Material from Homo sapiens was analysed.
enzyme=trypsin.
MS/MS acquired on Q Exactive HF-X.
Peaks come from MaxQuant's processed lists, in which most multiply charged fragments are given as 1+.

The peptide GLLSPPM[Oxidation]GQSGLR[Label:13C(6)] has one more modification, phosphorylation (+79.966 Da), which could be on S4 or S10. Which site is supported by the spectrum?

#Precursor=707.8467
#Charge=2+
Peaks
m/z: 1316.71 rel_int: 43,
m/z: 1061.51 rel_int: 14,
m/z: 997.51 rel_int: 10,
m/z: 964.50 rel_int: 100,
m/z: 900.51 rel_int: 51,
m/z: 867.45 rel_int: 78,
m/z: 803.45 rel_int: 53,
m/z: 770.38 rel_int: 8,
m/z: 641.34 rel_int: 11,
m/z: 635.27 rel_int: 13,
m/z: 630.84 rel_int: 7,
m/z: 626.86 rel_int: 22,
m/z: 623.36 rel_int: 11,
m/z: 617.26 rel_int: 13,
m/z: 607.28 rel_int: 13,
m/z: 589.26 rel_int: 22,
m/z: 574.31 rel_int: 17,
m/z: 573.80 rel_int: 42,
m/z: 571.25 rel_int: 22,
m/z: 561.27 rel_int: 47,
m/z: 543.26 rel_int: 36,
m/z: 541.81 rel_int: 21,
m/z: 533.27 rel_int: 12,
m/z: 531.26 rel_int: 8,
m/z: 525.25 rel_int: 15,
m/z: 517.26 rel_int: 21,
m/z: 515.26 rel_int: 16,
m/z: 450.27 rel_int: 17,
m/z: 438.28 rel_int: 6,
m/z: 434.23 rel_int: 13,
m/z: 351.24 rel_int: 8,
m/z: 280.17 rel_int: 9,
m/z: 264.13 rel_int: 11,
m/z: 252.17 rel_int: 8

S4 is the site: GLLS[Phospho]PPM[Oxidation]GQSGLR[Label:13C(6)]. Fits S4, not S10: y8++ at 434.23, y8 at 867.45 and y9 at 964.50.

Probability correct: 0.99
Interpreted peaks: 351.24 [y3] | 438.28 [y4] | 623.36 [y6] | 770.38 [y7] | 867.45 [y8] | 434.23 [y8++] | 964.50 [y9] | 803.45 [y8-CH4SO] | 900.51 [y9-CH4SO] | 517.26 [y10-H3PO4++] | 573.80 [y11-H3PO4++] | 450.27 [b5-H3PO4] | 574.31 [y11-H3PO4++ isotope]